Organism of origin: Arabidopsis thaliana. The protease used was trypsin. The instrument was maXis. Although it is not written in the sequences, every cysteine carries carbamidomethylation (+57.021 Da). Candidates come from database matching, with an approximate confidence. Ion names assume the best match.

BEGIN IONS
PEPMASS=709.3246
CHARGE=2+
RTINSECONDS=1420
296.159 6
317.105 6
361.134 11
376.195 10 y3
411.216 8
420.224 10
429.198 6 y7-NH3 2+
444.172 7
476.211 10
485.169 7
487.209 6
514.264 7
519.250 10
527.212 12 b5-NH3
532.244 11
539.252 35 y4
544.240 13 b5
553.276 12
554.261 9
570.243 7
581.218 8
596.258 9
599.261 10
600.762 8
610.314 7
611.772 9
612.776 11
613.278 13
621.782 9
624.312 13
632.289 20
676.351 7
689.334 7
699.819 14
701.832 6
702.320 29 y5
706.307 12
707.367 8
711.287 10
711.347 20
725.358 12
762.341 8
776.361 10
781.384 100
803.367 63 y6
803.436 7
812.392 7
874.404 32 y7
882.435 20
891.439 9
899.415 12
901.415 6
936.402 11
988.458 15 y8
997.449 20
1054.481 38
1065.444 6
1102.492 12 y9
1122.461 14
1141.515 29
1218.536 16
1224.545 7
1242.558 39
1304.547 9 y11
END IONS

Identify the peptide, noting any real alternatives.
LSDNNATYYSNR
Confidence: highly likely

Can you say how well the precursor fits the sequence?
Calculated m/z: 709.3208; error: +5.4 ppm.

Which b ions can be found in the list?
b5.